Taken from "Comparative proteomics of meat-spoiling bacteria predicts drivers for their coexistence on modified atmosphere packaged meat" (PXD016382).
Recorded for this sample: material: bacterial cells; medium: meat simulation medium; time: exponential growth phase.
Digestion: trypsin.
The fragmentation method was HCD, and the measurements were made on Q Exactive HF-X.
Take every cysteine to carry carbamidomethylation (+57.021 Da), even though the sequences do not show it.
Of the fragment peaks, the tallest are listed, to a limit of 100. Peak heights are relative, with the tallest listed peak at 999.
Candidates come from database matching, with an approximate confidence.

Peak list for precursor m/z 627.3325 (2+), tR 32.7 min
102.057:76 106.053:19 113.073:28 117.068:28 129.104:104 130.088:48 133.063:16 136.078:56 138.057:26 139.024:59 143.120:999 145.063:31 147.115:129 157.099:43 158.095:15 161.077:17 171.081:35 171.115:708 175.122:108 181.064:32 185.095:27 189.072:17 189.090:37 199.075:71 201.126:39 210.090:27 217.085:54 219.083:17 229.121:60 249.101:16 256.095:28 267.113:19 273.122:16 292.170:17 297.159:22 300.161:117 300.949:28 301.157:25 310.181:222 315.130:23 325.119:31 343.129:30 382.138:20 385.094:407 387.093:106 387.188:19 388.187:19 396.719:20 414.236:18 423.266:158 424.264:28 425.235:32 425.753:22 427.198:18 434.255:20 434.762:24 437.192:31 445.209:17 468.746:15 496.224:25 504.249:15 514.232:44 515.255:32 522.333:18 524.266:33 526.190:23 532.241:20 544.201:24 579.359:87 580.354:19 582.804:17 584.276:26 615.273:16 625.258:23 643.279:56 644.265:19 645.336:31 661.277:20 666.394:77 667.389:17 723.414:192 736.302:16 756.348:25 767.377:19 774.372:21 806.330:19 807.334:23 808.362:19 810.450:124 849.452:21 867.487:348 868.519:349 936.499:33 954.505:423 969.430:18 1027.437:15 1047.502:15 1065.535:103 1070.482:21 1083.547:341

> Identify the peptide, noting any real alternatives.
AVESGSGSGVIYK [0.99]

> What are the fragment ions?
143.120 a2
171.115 b2
954.505 y10
1083.547 y11
310.181 y2
723.414 y7
423.266 y3
147.115 y1
810.450 y8
300.161 b3
129.104 y1-H2O
1065.535 y11-H2O
579.359 y5
666.394 y6
102.057 E immonium
199.075 internal ES-H2O
229.121 internal VE
136.078 Y immonium
217.085 internal ES
130.088 y1-NH3
157.099 internal GV
201.126 internal VE-CO
189.090 internal ES-CO
936.499 y10-H2O
425.235 y9-H2O++
145.063 internal SG
117.068 internal SG-CO
301.157 internal GSGV
849.452 y9-H2O
396.719 y8-H2O++
522.333 y4
292.170 y2-H2O
582.804 y12-H2O++
468.746 y10-H2O++